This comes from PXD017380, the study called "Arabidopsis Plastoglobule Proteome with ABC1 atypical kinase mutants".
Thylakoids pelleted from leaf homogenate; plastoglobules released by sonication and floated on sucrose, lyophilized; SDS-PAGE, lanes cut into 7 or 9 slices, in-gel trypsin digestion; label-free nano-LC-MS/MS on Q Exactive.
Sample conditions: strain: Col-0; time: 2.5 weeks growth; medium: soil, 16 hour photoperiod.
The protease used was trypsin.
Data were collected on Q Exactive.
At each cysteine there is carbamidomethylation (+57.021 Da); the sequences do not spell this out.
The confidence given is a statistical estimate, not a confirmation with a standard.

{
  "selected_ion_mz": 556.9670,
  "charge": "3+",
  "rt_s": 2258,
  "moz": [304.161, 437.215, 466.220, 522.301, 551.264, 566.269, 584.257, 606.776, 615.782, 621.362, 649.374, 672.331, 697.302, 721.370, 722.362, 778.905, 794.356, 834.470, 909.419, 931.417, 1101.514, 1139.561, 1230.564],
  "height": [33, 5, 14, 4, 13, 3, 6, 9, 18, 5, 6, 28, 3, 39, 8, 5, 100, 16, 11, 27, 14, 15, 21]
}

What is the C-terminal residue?
It is arginine (R).

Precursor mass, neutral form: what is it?
The m/z less the proton mass (1.00728), all multiplied by 3, is 1667.879 Da.

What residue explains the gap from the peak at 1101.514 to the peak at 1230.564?
Spacing 129.050 -> glutamate (E), residue mass 129.043.

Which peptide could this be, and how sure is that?
ILVIEGLHPMFDER
Assignment confidence: 99%

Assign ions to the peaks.
m/z 304.161: y2
m/z 437.215: int(EGLH)
m/z 551.264: y9 2+
m/z 606.776: y10-H2O 2+
m/z 615.782: y10 2+
m/z 672.331: y11 2+
m/z 697.302: y5
m/z 794.356: y6
m/z 931.417: y7
m/z 1101.514: y9
m/z 1230.564: y10